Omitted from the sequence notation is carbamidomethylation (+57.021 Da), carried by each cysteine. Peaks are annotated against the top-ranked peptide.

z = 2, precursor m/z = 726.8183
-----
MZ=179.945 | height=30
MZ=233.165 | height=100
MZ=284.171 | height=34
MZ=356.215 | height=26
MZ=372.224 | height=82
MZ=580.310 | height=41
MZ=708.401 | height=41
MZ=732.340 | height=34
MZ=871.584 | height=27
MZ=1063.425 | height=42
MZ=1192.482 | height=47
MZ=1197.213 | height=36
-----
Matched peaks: y3 (372.224) | y6 (732.340) | y9 (1063.425) | y10 (1192.482) | a2 (233.165)
Proposed peptides:
#1 FLEDSEMNDPQK (confidence 0.90)
Mods: none
Formula: C61H93N15O24S
Calculated monoisotopic mass: 1451.6239 Da
Precursor mass error: -1.2 ppm
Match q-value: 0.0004
Measured neutral mass: 1451.622 Da

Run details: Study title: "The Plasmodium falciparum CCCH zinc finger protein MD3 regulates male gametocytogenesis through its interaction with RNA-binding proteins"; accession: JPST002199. Sample details: organism: Plasmodium falciparum. The digest was prepared with trypsin. Precursors were fragmented using HCD.